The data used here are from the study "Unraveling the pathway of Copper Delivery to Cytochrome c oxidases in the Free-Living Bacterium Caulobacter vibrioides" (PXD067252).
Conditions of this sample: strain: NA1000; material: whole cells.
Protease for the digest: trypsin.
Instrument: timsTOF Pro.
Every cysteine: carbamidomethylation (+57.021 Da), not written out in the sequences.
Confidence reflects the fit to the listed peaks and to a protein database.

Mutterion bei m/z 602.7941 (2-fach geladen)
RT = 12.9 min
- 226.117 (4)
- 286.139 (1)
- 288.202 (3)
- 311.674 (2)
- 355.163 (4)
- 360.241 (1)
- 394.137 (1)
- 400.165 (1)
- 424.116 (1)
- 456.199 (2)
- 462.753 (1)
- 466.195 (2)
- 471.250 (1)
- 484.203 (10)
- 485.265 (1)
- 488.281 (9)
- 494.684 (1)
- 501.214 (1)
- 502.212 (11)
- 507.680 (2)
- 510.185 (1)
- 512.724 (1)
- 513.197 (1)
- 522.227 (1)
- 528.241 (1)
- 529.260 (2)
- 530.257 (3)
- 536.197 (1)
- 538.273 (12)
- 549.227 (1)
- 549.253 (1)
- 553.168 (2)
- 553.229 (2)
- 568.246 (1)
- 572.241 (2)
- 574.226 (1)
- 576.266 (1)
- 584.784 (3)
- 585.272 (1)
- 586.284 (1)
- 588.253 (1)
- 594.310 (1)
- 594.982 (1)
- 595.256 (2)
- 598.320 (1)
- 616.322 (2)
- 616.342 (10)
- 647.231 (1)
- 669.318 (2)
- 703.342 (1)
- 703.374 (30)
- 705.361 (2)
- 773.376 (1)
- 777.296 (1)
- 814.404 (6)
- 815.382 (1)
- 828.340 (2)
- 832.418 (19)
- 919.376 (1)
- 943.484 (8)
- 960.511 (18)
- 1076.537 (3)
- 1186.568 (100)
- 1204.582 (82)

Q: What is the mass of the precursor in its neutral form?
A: With 1.00728 as the proton mass, (m/z − 1.00728) × 2 = 1203.574 Da.

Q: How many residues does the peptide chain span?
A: Residue count: 10.

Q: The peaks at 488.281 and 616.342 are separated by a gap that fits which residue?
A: The interval measures 128.061 and matches glutamine (Q), residue mass 128.059.

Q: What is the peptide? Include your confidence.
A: EDKESQEALR [0.99]

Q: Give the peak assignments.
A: 288.20 = y2 | 488.28 = y4 | 616.34 = y5 | 703.37 = y6 | 832.42 = y7 | 960.51 = y8 | 538.27 = y9^2+ | 502.21 = b4 | 814.40 = y7-H2O | 815.38 = y7-NH3 | 943.48 = y8-NH3 | 355.16 = b3-H2O | 484.20 = b4-H2O | 828.34 = b7-H2O | 1204.58 = precursor